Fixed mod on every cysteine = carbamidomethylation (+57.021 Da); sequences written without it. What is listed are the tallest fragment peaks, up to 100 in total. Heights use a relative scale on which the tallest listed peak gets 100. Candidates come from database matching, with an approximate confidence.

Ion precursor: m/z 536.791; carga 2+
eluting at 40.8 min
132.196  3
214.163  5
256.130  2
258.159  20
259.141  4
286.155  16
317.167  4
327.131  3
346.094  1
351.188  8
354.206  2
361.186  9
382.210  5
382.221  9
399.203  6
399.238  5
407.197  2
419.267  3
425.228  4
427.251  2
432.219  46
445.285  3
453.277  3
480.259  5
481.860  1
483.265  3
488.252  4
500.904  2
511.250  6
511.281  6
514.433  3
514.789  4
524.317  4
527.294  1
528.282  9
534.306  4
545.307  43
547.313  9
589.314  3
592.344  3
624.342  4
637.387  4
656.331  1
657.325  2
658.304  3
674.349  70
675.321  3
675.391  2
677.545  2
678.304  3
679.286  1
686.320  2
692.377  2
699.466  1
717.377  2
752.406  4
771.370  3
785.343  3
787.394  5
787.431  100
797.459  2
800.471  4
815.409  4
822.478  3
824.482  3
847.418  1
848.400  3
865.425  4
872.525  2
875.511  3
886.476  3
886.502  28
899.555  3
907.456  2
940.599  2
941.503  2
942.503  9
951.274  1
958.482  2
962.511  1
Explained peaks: 361.19 is y3 +ADR, 432.22 is y4 +A, 545.31 is y5 +L, 674.35 is y6 +E, 787.43 is y7 +I, 886.50 is y8 +V, 286.16 is b2 +WV, 399.24 is b3 +I, 528.28 is b4 +E, 527.29 is y5-H2O, 656.33 is y6-H2O, 657.33 is y6-NH3, 258.16 is a2
Suggested sequence: WVIELAADR (99%)
Modifications: none; Elemental formula: C49H77N13O14; Bonds covered: 6 of 8; From protein: Ribonucleoside-diphosphate reductase (CCNA_03607, A0A0H3CC10); Measured neutral mass: 1071.567 Da; Order taken from the database: A7-R9

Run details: The sample under study is from Caulobacter vibrioides NA1000. Digestion was done with trypsin. Data acquired on timsTOF Pro.